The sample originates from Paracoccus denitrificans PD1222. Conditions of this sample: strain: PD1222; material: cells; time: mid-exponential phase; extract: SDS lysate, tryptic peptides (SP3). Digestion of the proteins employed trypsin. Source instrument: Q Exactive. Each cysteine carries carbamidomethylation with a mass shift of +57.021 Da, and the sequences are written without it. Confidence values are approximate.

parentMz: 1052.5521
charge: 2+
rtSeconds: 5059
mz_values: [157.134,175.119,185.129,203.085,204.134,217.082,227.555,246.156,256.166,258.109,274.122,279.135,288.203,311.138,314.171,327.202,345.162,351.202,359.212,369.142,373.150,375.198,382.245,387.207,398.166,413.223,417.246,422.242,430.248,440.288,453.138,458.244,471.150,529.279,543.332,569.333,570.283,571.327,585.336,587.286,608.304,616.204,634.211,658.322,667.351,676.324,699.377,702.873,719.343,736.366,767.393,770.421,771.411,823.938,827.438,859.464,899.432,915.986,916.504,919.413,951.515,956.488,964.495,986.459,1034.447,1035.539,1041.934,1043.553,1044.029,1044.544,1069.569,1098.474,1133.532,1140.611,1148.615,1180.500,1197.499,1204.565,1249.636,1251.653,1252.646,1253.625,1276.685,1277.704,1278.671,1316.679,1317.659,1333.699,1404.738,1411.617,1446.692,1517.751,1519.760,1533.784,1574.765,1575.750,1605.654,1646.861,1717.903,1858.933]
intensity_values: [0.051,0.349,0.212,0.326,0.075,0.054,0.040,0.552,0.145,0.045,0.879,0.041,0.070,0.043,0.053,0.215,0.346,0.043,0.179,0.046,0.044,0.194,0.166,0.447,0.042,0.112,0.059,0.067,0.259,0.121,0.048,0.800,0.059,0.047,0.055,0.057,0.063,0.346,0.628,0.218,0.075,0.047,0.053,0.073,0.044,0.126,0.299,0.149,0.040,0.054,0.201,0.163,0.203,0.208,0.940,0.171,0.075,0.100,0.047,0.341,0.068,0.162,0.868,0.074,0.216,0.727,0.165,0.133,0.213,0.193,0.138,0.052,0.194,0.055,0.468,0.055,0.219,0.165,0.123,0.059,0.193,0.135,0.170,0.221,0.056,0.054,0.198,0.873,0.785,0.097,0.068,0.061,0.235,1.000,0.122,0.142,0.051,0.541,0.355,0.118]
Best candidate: AMALAIEAGQLAHGANPIEAR
Confidence: secure
Elemental formula: C90H150N28O28S
Calculated monoisotopic mass: 2103.0895 Da
Precursor mass error: +0.1 ppm
Intensity explained: 70%
Bond coverage: 18 of 20
Organism: Paracoccus denitrificans
Neutral mass: 2103.090 Da
Order not shown by the fragments: A1-M2, P17-I18
Peaks accounted for:
y15	1533.784
y8	827.438
b3	274.122
y13	1333.699
y9	964.495
b5	458.244
y14	1404.738
y10	1035.539
y5	585.336
y2	246.156
y16	1646.861
y11	1148.615
b4	387.207
y17	1717.903
y1	175.119
b6	571.327
b2	203.085
y6	699.377
a5	430.248
b16	1519.760
prec-NH3++	1044.029
y16++	823.938
b8	771.411
y15++	767.393
b14-NH3	1317.659
y3	375.198
a4	359.212
y12	1276.685
y7	770.421
b10	956.488
y14++	702.873
int. ALA	256.166
b11	1069.569
prec-H2O++	1043.553
b19	1858.933
y19++	951.515
b12	1140.611
a6	543.332
b14-H2O	1316.679
int. AIE	314.171
int. EAG	258.109
y13++	667.351
Another precursor seems to contribute: ALSEQGAELAFSYQGEAFGK, charge 2, m/z 1052.00; its peaks: b2 185.129, y2 204.134, y3 351.202, y4 422.242, y6 608.304, y7 736.366, y8 899.432, y9 986.459, y10 1133.532, y11 1204.565, y13 1446.692